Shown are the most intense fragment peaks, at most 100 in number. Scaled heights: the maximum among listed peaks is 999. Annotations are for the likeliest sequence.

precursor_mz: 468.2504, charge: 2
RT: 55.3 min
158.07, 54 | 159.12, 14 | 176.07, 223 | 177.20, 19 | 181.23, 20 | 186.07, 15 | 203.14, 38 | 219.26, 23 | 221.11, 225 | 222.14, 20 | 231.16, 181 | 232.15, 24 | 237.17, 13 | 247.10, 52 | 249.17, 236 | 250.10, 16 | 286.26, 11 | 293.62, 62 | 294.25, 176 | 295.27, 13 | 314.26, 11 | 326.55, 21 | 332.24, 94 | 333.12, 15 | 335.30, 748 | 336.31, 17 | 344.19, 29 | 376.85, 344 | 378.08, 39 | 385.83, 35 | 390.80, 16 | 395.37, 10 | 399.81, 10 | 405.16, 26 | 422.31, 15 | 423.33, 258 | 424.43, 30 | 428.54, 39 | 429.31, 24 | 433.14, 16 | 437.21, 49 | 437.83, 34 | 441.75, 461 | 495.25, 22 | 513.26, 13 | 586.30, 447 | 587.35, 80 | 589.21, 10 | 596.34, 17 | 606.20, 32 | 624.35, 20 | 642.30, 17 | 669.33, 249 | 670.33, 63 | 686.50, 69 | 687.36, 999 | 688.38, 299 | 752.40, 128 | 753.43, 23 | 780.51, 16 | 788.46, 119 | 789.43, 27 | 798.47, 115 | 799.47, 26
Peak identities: 181.23 -> y1, 294.25 -> y2, 423.33 -> y3, 586.30 -> y4, 687.36 -> y5, 344.19 -> y5++, 788.46 -> y6, 249.17 -> b2, 669.33 -> y5-H2O, 335.30 -> y5-H2O++, 231.16 -> b2-H2O, 332.24 -> b3-H2O, 495.25 -> b4-H2O, 221.11 -> a2, 424.43 -> y3 isotope, 587.35 -> y4 isotope, 688.38 -> y5 isotope, 789.43 -> y6 isotope
Candidates:
1. FTTYEIR[Label:13C(6)] (99%)
Molecular formula: C37[13C]6H64N10O13 | Intensity explained: 65% | Bonds covered: 6 of 6 | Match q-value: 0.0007 | Organism: Homo sapiens

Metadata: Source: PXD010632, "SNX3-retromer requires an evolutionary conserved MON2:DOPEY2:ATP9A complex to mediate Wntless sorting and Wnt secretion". In terms of species, the sample is from Homo sapiens. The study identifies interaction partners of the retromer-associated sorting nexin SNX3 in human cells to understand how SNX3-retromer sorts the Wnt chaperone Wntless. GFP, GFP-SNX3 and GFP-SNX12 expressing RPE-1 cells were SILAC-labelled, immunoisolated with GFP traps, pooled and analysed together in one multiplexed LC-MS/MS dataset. Experimental condition: strain: RPE-1; material: cell lysate; extract: GFP nanotrap immunoprecipitation; silac channels: GFP (light), GFP-SNX3 (medium), GFP-SNX12 (heavy). Proteolytic enzyme: trypsin. Tandem mass spectra were obtained on LTQ Orbitrap Velos by means of CID fragmentation. Expect fragment mass errors of up to 0.5 m/z.